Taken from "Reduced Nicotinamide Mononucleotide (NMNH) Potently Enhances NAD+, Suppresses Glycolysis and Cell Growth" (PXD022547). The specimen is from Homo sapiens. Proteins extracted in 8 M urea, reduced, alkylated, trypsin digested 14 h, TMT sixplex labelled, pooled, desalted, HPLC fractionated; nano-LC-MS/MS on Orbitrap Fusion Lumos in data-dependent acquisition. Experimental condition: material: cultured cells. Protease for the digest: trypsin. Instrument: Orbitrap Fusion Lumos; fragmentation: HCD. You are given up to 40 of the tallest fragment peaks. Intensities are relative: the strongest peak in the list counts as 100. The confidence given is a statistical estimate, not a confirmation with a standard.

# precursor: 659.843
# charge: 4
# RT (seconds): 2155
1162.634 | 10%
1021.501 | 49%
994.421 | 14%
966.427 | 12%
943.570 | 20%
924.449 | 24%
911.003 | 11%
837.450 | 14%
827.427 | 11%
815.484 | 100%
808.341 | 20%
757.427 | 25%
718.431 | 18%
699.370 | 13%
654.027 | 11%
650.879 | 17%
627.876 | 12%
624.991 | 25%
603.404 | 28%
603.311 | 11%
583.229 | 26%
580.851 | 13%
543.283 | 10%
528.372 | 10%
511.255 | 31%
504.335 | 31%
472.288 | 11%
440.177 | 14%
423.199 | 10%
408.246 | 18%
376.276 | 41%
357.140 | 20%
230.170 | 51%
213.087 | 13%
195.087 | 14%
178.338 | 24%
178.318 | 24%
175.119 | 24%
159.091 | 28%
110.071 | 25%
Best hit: [+229.1629]-KVAPQNDSFGTQLPPMHQQQR
Chance of being right: 30%
Lower-ranked matches: K[+229.1629]VAPQNDSFGTQLPPMHQQQR 30%
The fragments leave the site open.
Neutral mass: 2635.343 Da
Assignments, taking the likeliest candidate:
- imm H, 110.071
- y1, 175.119
- cleaved tag, 230.170
- y8^2, 511.255
- b3, 528.372
- y7, 924.449
- y8, 1021.501